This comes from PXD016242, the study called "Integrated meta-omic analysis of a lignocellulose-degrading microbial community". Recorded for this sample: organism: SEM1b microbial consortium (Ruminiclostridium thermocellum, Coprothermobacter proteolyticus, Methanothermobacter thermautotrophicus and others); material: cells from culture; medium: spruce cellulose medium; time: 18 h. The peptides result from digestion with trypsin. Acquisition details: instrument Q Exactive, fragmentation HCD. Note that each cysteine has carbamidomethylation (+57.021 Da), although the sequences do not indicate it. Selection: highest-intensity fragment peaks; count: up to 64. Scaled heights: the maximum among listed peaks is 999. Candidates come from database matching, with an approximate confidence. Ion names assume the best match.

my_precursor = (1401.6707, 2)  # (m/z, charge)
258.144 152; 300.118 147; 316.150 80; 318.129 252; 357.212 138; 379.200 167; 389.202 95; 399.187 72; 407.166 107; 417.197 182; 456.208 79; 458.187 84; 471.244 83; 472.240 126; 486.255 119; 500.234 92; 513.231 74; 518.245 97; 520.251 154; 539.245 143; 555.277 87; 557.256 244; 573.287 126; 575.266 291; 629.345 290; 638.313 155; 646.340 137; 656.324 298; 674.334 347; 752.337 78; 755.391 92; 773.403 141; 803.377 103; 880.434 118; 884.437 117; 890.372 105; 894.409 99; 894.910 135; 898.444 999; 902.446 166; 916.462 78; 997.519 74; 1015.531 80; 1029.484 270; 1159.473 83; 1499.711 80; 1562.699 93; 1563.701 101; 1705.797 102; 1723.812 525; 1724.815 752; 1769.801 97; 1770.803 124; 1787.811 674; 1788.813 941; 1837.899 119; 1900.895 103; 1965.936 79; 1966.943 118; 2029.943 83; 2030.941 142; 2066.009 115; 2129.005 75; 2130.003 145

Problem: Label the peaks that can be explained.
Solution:
| m/z | ion |
|---|---|
| 258.144 | internal VTG |
| 300.118 | b3-H2O |
| 316.150 | internal TDV |
| 318.129 | b3 |
| 357.212 | internal VTGV |
| 379.200 | y3 |
| 389.202 | a4 |
| 399.187 | b4-H2O |
| 407.166 | internal PGDH |
| 417.197 | b4 |
| 500.234 | b5-H2O |
| 513.231 | internal PQGTE |
| 518.245 | b5 |
| 520.251 | internal PGDHI |
| 557.256 | b6-H2O |
| 575.266 | b6 |
| 629.345 | y5 |
| 646.340 | a7 |
| 656.324 | b7-H2O |
| 674.334 | b7 |
| 755.391 | b8-H2O |
| 773.403 | b8 |
| 880.434 | y8-H2O |
| 884.437 | b9-H2O |
| 894.409 | y16++ |
| 894.910 | y16++ iso1 |
| 898.444 | y8 |
| 902.446 | b9 |
| 997.519 | b10-H2O |
| 1015.531 | b10 |
| 1029.484 | y9 |
| 1562.699 | y14 |
| 1563.701 | y14 iso1 |
| 1723.812 | y16-CH4SO |
| 1724.815 | y16-CH4SO iso1 |
| 1769.801 | y16-H2O |
| 1770.803 | y16-H2O iso1 |
| 1787.811 | y16 |
| 1788.813 | y16 iso1 |
| 1900.895 | y17 |
| 1965.936 | y18-CH4SO |
| 1966.943 | y18-CH4SO iso1 |
| 2029.943 | y18 |
| 2030.941 | y18 iso1 |
| 2129.005 | y19 |
| 2130.003 | y19 iso1 |

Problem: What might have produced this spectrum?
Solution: {"TTDVTGVVELPQGTEM[+15.9949]VMPGDHITMK": 0.98}